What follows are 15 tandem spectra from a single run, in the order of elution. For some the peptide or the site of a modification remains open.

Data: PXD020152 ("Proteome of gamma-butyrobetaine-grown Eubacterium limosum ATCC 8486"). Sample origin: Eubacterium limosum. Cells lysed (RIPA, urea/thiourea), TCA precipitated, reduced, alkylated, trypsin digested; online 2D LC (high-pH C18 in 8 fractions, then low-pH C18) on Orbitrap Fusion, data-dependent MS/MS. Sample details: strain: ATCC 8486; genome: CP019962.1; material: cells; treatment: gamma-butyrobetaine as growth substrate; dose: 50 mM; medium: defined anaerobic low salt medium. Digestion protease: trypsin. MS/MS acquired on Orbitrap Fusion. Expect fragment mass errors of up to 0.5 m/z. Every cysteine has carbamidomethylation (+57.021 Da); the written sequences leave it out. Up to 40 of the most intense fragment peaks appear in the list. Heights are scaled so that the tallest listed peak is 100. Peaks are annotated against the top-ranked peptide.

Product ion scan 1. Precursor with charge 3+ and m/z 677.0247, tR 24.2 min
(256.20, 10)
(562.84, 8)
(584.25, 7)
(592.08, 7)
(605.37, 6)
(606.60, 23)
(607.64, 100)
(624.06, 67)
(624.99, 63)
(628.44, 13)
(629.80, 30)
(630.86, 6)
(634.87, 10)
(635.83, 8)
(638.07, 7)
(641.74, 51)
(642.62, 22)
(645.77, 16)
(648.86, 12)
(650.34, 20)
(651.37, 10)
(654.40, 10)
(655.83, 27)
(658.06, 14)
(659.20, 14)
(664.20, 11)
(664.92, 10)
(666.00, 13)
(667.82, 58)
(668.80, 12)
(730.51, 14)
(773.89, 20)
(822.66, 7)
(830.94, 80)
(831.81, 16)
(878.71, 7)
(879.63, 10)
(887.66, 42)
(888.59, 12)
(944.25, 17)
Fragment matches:
- y13^2, 638.07
- y15^2, 730.51
- y16^2, 773.89
- y17^2, 830.94
- y18^2, 887.66
- y18^3, 592.08
- y19^2, 944.25
- y19^3, 629.80
- b3, 256.20
- b14^2, 628.44
- y5-H2O, 584.25
- y18-H2O^2, 878.71
Putative peptide: AAILNSANAAAAN(deam)TTAKPETK
Match confidence: tentative
Other contenders: AAILNSAN(deam)AAAANTTAKPETK [doubtful]
Observed mass: 2028.052 Da

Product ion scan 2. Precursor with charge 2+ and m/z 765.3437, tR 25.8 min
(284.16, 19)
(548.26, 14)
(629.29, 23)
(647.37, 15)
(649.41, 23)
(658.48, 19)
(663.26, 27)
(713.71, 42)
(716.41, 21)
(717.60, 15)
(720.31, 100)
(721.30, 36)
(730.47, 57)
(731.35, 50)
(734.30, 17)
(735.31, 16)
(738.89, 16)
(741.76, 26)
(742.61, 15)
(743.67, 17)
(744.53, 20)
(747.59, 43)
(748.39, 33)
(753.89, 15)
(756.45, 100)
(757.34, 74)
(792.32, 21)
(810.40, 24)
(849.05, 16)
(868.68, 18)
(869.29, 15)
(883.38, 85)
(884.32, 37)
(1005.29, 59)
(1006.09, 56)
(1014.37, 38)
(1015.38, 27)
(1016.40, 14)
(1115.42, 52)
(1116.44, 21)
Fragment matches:
- y5, 548.26
- y6, 663.26
- y7, 720.31
- y8, 883.38
- y9, 1014.37
- y10, 1115.42
- y12^2, 658.48
- b6, 647.37
- b7, 810.40
- y12-H2O^2, 649.41
- b3-H2O, 284.16
- b6-H2O, 629.29
- b7-H2O, 792.32
- prec-H2O^2, 756.45
- y7 13C, 721.30
- y8 13C, 884.32
- y9 13C, 1015.38
- y10 13C, 1116.44
Putative peptide: VDSITMYGN(deam)GNETK
Match confidence: fairly confident
Chemical formula: C63H100N16O26S
Explained intensity: 51%
Backbone bonds with an ion: 7 of 13
Observed mass: 1528.673 Da
Order not shown by the fragments: V1-D2, S3-I4, G10-K14

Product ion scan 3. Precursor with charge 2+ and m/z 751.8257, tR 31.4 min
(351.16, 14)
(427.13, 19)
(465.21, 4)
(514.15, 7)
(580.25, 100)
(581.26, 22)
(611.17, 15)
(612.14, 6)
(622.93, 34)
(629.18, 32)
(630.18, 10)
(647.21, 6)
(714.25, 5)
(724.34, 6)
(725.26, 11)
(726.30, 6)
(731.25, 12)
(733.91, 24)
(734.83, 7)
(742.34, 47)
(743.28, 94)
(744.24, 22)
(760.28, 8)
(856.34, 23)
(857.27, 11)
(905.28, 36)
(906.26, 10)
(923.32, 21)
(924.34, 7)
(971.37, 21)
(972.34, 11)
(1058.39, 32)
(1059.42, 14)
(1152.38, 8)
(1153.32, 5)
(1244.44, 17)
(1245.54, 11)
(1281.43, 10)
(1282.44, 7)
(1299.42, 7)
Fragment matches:
- y3, 351.16
- y4, 465.21
- y5, 580.25
- y6, 743.28
- y7, 856.34
- y8, 971.37
- y9, 1058.39
- y10, 1244.44
- y10^2, 622.93
- b5, 647.21
- b6, 760.28
- b7, 923.32
- b9, 1152.38
- b10, 1299.42
- y6-H2O, 725.26
- b3-H2O, 427.13
- b4-H2O, 514.15
- b5-H2O, 629.18
- b7-H2O, 905.28
- b10-H2O, 1281.43
- y5 13C, 581.26
- b5-H2O 13C, 630.18
- y6 13C, 744.24
- y7 13C, 857.27
- b7-H2O 13C, 906.26
- b7 13C, 924.34
- y8 13C, 972.34
- y9 13C, 1059.42
- b9 13C, 1153.32
- y10 13C, 1245.54
Putative peptide: EEWSDLYN(deam)NFGK
Match confidence: leaning
Other contenders: EEWSDLYNN(deam)FGK [doubtful]
Source protein: Rubrerythrin family protein (B2M23_05680, A0AAC9QSX9)
Protein's organism: Eubacterium limosum
Observed mass: 1501.637 Da

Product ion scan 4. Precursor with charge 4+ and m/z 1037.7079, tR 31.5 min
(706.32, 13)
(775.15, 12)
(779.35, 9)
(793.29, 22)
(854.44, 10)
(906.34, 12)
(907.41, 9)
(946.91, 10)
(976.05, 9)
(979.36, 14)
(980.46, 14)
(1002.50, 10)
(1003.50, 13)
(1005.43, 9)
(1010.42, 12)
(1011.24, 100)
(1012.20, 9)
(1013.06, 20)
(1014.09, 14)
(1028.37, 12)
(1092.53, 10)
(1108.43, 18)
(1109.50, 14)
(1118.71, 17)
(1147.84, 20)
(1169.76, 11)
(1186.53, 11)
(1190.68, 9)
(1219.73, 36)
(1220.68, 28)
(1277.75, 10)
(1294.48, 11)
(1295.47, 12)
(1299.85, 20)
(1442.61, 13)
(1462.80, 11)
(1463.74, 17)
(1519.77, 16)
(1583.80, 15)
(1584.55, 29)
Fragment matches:
- y6, 706.32
- y7, 793.29
- y8, 979.36
- y9, 1108.43
- y15^2, 854.44
- y18^2, 1003.50
- b11, 1186.53
- b17^2, 946.91
- b22^2, 1219.73
- b23^2, 1299.85
- b27^2, 1462.80
- b29^2, 1583.80
- y9 13C, 1109.50
Putative peptide: KVATPYENPSVDCIGCTSCAQVCPTGAIEWSEDGETR with an M+3 precursor
Match confidence: fairly confident
Chemical formula: C171H266N48O64S4
Explained intensity: 31%
Backbone bonds with an ion: 10 of 36
Observed mass: 4146.802 Da (M+3 peak)
Order not shown by the fragments: K1-V11, D12-T17, S18-C19, A20-V22, P24-A27, E32-R37

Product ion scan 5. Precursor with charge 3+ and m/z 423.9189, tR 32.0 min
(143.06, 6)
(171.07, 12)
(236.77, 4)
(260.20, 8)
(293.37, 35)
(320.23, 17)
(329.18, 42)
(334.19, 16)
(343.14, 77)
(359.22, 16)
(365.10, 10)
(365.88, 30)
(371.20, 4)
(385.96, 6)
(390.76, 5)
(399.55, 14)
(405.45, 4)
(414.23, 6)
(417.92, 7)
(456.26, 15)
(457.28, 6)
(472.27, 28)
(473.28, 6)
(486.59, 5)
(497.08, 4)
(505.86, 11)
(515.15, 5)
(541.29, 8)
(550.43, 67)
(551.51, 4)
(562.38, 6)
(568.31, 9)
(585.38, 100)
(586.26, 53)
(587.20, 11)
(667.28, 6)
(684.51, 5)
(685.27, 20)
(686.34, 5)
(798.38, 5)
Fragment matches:
- y2, 260.20
- y3, 359.22
- y4, 472.27
- y4^2, 236.77
- y5, 585.38
- y6, 684.51
- y7^2, 371.20
- y11^2, 550.43
- b2, 171.07
- b5, 414.23
- b8, 685.27
- b9, 798.38
- b9^2, 399.55
- b10^2, 456.26
- b11^2, 505.86
- b12^2, 562.38
- y11-H2O^2, 541.29
- b8-H2O, 667.28
- b9-H2O^2, 390.76
- a2, 143.06
- a4, 329.18
- y5^2 or b7^2, 293.37
- b8-H2O^2 or y6-NH3^2, 334.19
- b8^2 or y6^2, 343.14
- y5-NH3 or b7-H2O, 568.31
- prec-H2O^3, 417.92
- y4 13C, 473.28
- b8 13C, 686.34
Putative peptide: AVDAGN(deam)GVLLVIK
Match confidence: confident
Chemical formula: C57H100N14O18
Explained intensity: 78%
Backbone bonds with an ion: 9 of 12
Observed mass: 1268.735 Da
Order not shown by the fragments: A1-V2, D3-G5

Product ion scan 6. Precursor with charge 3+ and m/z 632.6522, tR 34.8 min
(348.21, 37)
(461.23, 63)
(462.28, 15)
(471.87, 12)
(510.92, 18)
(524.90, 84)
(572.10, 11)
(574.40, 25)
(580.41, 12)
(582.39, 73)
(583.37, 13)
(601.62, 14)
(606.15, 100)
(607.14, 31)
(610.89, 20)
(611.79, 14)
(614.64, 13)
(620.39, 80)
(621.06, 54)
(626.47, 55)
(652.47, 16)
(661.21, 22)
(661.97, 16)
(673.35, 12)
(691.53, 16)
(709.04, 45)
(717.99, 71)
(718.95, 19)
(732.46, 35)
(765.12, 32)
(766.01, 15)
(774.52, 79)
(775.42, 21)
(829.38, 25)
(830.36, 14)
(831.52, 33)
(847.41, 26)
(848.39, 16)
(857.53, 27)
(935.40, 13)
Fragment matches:
- y3, 348.21
- y5, 574.40
- y7, 732.46
- y8, 847.41
- b5, 673.35
- b7, 935.40
- b8^2, 524.90
- b9^2, 582.39
- b10^2, 610.89
- b11^2, 661.21
- b13^2, 774.52
- b14^2, 831.52
- y9-H2O^2, 471.87
- y15-H2O^2, 857.53
- b11-H2O^2, 652.47
- b3 or y4, 461.23
- b12-H2O^2 or y13-H2O^2, 709.04
- b12^2 or y13^2, 717.99
- prec-H2O^3, 626.47
- y8 13C, 848.39
Putative peptide: YHCVLFDLDGTLLNSK with an M+1 precursor
Match confidence: confident
Chemical formula: C85H131N21O26S
Explained intensity: 59%
Backbone bonds with an ion: 8 of 15
Observed mass: 1894.935 Da (M+1 peak)
Order not shown by the fragments: Y1-L5, F6-D7, S15-K16

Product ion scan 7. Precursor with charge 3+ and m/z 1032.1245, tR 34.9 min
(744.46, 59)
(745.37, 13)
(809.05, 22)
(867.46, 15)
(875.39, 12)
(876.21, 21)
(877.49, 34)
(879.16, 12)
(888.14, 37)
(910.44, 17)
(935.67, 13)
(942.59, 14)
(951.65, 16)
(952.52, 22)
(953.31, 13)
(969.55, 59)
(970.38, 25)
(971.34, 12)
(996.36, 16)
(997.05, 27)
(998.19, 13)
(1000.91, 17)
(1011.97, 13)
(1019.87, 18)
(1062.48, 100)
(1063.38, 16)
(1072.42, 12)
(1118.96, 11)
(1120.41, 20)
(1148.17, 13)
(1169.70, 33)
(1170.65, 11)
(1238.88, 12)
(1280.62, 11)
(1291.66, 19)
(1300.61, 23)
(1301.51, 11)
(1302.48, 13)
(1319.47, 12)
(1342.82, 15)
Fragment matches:
- y13^2, 744.46
- y14^2, 809.05
- y16^2, 888.14
- y17^2, 969.55
- y19^2, 1062.48
- y20^2, 1118.96
- y21^2, 1169.70
- b12, 1319.47
- b24^2, 1300.61
Putative peptide: GYTAYAETISVYGTEPVFM(ox)DGDDTPYSK with an M+1 precursor
Match confidence: fairly confident
Chemical formula: C138H197N29O50S
Explained intensity: 42%
Backbone bonds with an ion: 8 of 27
Source protein: Propanediol dehydratase (pduC, A0AAC9QSZ4)
Protein's organism: Eubacterium limosum
Observed mass: 3093.352 Da (M+1 peak)
Order not shown by the fragments: G1-E7, S10-V11, G13-T14, P16-T24, P25-K28

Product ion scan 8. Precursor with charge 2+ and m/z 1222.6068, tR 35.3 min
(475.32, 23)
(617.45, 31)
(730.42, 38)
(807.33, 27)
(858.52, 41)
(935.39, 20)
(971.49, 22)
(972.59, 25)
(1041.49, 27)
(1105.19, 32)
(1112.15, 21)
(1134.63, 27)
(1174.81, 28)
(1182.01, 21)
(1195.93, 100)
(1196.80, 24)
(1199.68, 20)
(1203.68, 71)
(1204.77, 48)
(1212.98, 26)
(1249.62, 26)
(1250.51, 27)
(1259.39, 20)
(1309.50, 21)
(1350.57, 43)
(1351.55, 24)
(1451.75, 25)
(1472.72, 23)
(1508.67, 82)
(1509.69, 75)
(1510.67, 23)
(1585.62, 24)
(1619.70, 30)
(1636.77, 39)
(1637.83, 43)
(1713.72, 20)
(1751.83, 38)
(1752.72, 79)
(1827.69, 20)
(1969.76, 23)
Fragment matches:
- y5, 475.32
- y7, 617.45
- y8, 730.42
- y9, 858.52
- y10, 971.49
- y11, 1134.63
- y12, 1249.62
- y13, 1350.57
- y14, 1451.75
- y15, 1508.67
- y16, 1636.77
- y17, 1751.83
- y20^2, 1041.49
- y21^2, 1105.19
- b7, 807.33
- b8, 935.39
- b12, 1309.50
- b13, 1472.72
- b14, 1585.62
- b15, 1713.72
- prec-H2O^2, 1212.98
- y13 13C, 1351.55
- y15 13C, 1509.69
- y16 13C, 1637.83
Putative peptide: YAQTDLDQGTTDYLQLAAASGIK with an M+1 precursor
Match confidence: confident
Chemical formula: C106H167N27O39
Explained intensity: 58%
Backbone bonds with an ion: 14 of 22
Observed mass: 2443.199 Da (M+1 peak)
Order not shown by the fragments: Y1-A2, T4-L6, A19-K23

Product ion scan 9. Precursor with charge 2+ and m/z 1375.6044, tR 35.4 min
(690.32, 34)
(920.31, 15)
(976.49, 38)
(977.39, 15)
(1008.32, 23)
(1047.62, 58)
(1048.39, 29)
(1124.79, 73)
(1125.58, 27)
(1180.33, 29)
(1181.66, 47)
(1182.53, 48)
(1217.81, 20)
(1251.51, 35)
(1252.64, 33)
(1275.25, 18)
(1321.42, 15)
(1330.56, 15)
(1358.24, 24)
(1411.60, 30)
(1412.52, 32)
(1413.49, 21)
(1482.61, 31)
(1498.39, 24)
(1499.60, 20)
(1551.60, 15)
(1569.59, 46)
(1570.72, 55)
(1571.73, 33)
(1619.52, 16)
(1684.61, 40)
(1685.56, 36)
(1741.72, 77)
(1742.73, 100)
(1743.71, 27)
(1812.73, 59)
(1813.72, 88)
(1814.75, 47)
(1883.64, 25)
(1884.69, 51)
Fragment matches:
- y6, 690.32
- y9, 976.49
- y10, 1047.62
- y12, 1251.51
- y13, 1411.60
- y14, 1482.61
- y15, 1569.59
- y16, 1684.61
- y17, 1741.72
- y18, 1812.73
- y19, 1883.64
- y22^2, 1124.79
- y24^2, 1217.81
- y25^2, 1275.25
- b10, 1008.32
- b12, 1180.33
- b15, 1498.39
- y15-H2O, 1551.60
- b9-NH3, 920.31
- b14-NH3, 1321.42
- y9 13C, 977.39
- y12 13C, 1252.64
- y13 13C, 1412.52
- y15 13C, 1570.72
- y16 13C, 1685.56
- y17 13C, 1742.73
Putative peptide: LSDAN(deam)GCFAAGDSACGFANTAMVLAEK with an M+1 precursor
Match confidence: fairly confident
Chemical formula: C114H177N31O42S3
Explained intensity: 66%
Backbone bonds with an ion: 14 of 26
Observed mass: 2749.194 Da (M+1 peak)
Order not shown by the fragments: L1-S2, A4-N5, G6-F8, G16-F17, N19-A21, M22-K27

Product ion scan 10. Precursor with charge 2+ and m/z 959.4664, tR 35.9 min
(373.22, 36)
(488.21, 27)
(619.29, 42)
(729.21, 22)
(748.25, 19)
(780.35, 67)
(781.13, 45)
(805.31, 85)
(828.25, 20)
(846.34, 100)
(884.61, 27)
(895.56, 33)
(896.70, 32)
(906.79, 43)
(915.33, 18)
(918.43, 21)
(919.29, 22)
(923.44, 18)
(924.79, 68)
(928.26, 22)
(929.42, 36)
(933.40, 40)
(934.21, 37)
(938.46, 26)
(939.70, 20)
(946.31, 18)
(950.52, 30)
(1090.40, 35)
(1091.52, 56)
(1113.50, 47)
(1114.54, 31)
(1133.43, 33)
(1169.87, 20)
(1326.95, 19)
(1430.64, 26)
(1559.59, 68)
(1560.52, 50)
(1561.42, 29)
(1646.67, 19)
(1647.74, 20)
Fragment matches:
- y3, 373.22
- y4, 488.21
- y5, 619.29
- y6, 748.25
- y7, 805.31
- y8, 918.43
- y10, 1090.40
- y14, 1559.59
- y14^2, 780.35
- y15^2, 846.34
- b6, 729.21
- b7, 828.25
- b8, 929.42
- b10, 1113.50
- b13, 1430.64
- b15, 1646.67
- prec-H2O^2, 950.52
- b10 13C, 1114.54
- y14 13C, 1560.52
- b15 13C, 1647.74
Putative peptide: VQMPCLVTALGEMN(deam)TPR
Match confidence: confident
Chemical formula: C80H136N22O26S3
Explained intensity: 56%
Backbone bonds with an ion: 12 of 16
Observed mass: 1916.918 Da
Order not shown by the fragments: V1-Q2, P4-L6, P16-R17

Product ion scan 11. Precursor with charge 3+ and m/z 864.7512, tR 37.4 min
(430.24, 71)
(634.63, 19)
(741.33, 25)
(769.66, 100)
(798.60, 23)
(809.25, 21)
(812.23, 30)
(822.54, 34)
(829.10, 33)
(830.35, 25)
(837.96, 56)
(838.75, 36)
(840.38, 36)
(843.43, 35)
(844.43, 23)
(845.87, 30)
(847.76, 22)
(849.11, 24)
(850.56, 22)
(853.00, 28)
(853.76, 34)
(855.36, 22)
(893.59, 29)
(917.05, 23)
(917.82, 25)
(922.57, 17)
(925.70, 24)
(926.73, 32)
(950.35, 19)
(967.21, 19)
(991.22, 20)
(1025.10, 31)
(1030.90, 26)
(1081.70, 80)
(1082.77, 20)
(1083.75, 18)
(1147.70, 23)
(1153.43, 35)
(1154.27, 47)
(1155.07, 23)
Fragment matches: no assignments
Putative peptide: no reliable match
Observed mass: 2591.232 Da

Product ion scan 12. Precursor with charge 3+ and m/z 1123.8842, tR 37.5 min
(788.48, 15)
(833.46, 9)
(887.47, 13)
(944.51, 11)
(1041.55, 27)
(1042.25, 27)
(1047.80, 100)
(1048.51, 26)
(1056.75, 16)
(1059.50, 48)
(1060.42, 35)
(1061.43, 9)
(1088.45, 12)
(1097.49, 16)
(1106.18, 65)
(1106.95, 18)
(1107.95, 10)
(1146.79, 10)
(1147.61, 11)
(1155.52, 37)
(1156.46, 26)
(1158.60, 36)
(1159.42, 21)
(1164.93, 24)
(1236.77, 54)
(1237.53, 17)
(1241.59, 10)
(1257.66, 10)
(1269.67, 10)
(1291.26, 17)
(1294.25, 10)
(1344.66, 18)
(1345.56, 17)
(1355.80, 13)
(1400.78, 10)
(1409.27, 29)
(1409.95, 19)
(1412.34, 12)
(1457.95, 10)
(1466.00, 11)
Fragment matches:
- y8, 788.48
- y9, 887.47
- y10, 944.51
- y11, 1059.50
- y12, 1158.60
- y13, 1257.66
- y24^2, 1236.77
- y25^2, 1294.25
- y26^2, 1344.66
- y27^2, 1409.27
- y28^2, 1466.00
- b19^2, 1056.75
- b20^2, 1106.18
- b21^2, 1155.52
- b23^2, 1241.59
- b24^2, 1291.26
- b25^2, 1355.80
- b26^2, 1412.34
- y30^3 or b19-H2O^2, 1047.80
- y11 13C, 1060.42
- y12 13C, 1159.42
Putative peptide: DLPLLETDPSQVHADAYDMVVN(deam)GVELGGGSIR with an M+1 precursor
Match confidence: leaning
Observed mass: 3368.631 Da (M+1 peak)

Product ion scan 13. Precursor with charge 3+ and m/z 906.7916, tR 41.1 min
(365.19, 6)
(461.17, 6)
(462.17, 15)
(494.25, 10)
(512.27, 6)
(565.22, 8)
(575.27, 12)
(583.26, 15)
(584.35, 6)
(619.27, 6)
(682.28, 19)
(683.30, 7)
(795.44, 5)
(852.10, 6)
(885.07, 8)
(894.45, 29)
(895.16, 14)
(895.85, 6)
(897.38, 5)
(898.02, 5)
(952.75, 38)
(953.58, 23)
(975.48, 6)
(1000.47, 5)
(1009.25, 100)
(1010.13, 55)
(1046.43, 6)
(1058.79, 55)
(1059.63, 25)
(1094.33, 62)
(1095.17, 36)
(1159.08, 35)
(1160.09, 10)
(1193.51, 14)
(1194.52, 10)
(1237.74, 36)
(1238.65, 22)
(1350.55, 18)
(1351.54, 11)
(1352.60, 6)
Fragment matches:
- y3, 365.19
- y16^2, 852.10
- y17^2, 895.16
- y18^2, 952.75
- y19^2, 1009.25
- y20^2, 1058.79
- y21^2, 1094.33
- y22^2, 1159.08
- y24^2, 1237.74
- b5-H2O, 512.27
- b6-H2O, 583.26
- b7-H2O, 682.28
- b8-H2O, 795.44
- b19-H2O^2, 975.48
- b6-H2O 13C, 584.35
- b7-H2O 13C, 683.30
Putative peptide: ELGTEAVINSTIGALMDDHGDLVAFK with an M+2 precursor
Match confidence: fairly confident
Chemical formula: C118H190N30O41S
Explained intensity: 54%
Backbone bonds with an ion: 9 of 25
Observed mass: 2717.353 Da (M+2 peak)
Order not shown by the fragments: E1-L2, G3-T4, T11-V23, A24-K26

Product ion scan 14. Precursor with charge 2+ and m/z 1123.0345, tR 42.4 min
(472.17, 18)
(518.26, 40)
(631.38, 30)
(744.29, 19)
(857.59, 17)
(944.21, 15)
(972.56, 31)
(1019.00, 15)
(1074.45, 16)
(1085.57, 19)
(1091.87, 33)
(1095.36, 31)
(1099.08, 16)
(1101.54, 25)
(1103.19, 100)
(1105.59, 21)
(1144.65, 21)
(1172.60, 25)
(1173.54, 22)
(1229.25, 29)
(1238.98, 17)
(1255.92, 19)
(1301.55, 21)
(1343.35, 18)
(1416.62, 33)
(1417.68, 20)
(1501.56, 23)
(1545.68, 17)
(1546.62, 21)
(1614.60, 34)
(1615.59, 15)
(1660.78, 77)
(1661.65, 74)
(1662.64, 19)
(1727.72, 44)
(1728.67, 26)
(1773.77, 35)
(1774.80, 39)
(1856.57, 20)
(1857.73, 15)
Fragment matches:
- y4, 518.26
- y5, 631.38
- y6, 744.29
- y7, 857.59
- y8, 972.56
- y9, 1101.54
- y10, 1172.60
- y11, 1301.55
- y12, 1416.62
- y13, 1545.68
- y14, 1660.78
- y15, 1773.77
- b5, 472.17
- b9, 944.21
- b14, 1501.56
- b15, 1614.60
- b16, 1727.72
- y10 13C, 1173.54
- y12 13C, 1417.68
- b15 13C, 1615.59
- y14 13C, 1661.65
- b16 13C, 1728.67
- y15 13C, 1774.80
Putative peptide: N(deam)GDLAIDEDEAEDLLIEIEK
Match confidence: fairly confident
Chemical formula: C95H153N21O41
Explained intensity: 62%
Backbone bonds with an ion: 12 of 19
Source protein: Polyphosphate kinase (ppk, A0ABT5UNV0)
Protein's organism: Eubacterium limosum
Observed mass: 2244.054 Da
Order not shown by the fragments: N1-A5, E17-K20

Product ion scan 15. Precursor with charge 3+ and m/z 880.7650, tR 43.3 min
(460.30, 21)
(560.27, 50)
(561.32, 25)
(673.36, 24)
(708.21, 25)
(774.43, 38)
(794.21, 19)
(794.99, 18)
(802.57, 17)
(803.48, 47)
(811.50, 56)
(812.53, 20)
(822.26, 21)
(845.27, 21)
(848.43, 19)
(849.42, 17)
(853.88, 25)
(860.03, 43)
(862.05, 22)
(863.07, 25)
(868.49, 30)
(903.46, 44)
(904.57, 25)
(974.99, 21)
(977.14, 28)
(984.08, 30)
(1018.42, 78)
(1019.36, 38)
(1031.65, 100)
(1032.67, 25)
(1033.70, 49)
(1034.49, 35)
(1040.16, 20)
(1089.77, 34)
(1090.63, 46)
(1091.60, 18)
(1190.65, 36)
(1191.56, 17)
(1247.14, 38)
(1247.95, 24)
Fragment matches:
- y5, 560.27
- y6, 673.36
- y7, 774.43
- y8, 903.46
- y9, 1034.49
- y14^2, 811.50
- y18^2, 1040.16
- b6, 708.21
- b7, 822.26
- b8^2, 460.30
- b9, 1018.42
- b14^2, 803.48
- b17^2, 984.08
- b21^2, 1190.65
- y14-H2O^2, 802.57
- b15-H2O^2, 860.03
- b17-H2O^2, 974.99
- y8 13C, 904.57
- b9 13C, 1019.36
Putative peptide: M(ox)N(deam)GQIFNPVPFEITMETLNDALK with an M+1 precursor
Match confidence: fairly confident
Chemical formula: C117H183N27O38S2
Explained intensity: 52%
Backbone bonds with an ion: 11 of 22
Observed mass: 2639.273 Da (M+1 peak)
Order not shown by the fragments: M1-I5, P10-T14, N19-A21, L22-K23